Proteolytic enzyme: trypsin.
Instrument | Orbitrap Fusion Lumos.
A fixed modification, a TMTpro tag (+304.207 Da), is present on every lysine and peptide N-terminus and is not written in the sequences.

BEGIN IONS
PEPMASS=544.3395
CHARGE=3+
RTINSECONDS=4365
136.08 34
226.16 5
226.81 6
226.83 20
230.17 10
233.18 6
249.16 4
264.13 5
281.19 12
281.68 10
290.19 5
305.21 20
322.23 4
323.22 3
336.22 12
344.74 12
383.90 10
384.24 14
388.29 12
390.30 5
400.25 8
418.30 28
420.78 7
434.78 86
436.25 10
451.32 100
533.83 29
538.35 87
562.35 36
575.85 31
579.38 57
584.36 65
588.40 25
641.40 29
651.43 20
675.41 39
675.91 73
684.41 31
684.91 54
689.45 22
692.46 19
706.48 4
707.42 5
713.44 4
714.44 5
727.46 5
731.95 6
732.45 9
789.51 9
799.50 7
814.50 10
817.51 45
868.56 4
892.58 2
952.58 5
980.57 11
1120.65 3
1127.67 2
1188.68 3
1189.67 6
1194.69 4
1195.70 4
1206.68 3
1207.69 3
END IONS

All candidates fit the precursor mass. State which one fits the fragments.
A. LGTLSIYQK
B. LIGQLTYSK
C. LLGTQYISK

Candidate C. How many b and y ions match? 6 for A, 5 for B and 10 for C.

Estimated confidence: high
What each peak is:
136.08,Y immonium
226.16,y1++
305.21,cleaved tag
390.30,a1+
418.30,b1+
451.32,y1+
538.35,y2+
588.40,b3+
651.43,y3+
689.45,b4+
789.51,a5+
799.50,b5-H2O+
814.50,y4+
817.51,b5+
952.58,a6+
980.57,b6+
1195.70,y8-H2O+